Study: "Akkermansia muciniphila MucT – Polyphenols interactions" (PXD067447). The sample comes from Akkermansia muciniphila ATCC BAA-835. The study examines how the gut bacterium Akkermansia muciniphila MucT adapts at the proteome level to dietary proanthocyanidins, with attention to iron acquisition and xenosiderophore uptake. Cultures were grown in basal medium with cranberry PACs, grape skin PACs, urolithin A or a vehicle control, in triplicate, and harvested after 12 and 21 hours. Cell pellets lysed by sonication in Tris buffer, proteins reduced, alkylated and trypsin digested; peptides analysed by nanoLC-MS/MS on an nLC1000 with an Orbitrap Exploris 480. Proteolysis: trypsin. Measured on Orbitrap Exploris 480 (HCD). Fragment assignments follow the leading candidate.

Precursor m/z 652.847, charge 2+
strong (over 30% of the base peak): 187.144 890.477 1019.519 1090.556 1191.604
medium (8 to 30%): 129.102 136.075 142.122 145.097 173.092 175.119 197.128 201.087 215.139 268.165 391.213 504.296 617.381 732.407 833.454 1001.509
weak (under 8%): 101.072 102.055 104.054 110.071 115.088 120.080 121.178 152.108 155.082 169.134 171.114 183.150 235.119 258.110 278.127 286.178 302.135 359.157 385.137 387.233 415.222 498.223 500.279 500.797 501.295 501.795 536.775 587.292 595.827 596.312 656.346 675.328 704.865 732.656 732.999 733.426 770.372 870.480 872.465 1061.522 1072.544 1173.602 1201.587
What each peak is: 175.119 y1+ | 278.127 y2+ | 391.213 y3+ | 504.296 y4+ | 617.381 y5+ | 732.407 y6+ | 833.454 y7+ | 890.477 y8+ | 1019.519 y9+ | 1090.556 y10+ | 1191.604 y11+ | 596.312 y11++ | 215.139 b2+ | 286.178 b3+ | 415.222 b4+ | 872.465 y8-H2O+ | 1001.509 y9-H2O+ | 1072.544 y10-H2O+ | 536.775 y10-H2O++ | 1173.602 y11-H2O+ | 197.128 b2-H2O+ | 268.165 b3-H2O+ | 187.144 a2+ | 145.097 int TA-CO | 155.082 int TA-H2O | 173.092 int TA | 201.087 int AE | 258.110 int AEG | 302.135 int TAE | 359.157 int TAEG | 102.055 imm. E
Proposed sequence: ITAEGTDLIICR
Est. probability: 99%
Mods: none
Calculated monoisotopic mass: 1303.6806 Da
Intensity explained: 82%
Bonds covered: 11 of 11
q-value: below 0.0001
From protein: Aminomethyltransferase (gcvT, B2UNH2)
Protein positions: 177-188
Protein's organism: Akkermansia muciniphila
Measured neutral mass: 1303.679 Da
Residues whose order the peaks leave open: none